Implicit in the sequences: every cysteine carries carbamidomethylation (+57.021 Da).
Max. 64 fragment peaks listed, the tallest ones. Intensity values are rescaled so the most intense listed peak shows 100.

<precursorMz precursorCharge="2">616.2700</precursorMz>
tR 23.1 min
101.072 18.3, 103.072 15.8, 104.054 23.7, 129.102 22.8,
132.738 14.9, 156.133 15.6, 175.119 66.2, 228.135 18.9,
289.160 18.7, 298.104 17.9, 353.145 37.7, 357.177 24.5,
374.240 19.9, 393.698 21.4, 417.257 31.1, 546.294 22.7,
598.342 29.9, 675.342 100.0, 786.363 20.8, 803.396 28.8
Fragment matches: 175.119 -> y1, 289.160 -> y2, 417.257 -> y3, 546.294 -> y4, 675.342 -> y5, 803.396 -> y6, 298.104 -> b3, 786.363 -> y6-NH3, 393.698 -> y6-NH3(2+), 101.072 -> immonium Q, 104.054 -> immonium M
What it could be:
1. (pyro)-QADMQEEKNR (0.99)
PTMs: cyclisation to pyroglutamate on the N-terminus | Chemical formula: C48H78N16O20S | Precursor error: -3.6 ppm | Matched intensity: 65% | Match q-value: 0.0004 | Protein match: Puromycin-sensitive aminopeptidase (NPEPPS, P55786) | Location: 769-778 | Species: Homo sapiens | Order not fixed by the main ion series: Q1-D3

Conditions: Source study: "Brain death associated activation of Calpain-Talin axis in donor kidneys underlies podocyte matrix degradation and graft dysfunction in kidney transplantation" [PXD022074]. The biological material was derived from Homo sapiens. Sample conditions: run type: fraction series; material: kidney cortex biopsy, pooled; fraction: gel slice 07. Proteins were cut into peptides with trypsin. The instrument was Q Exactive HF.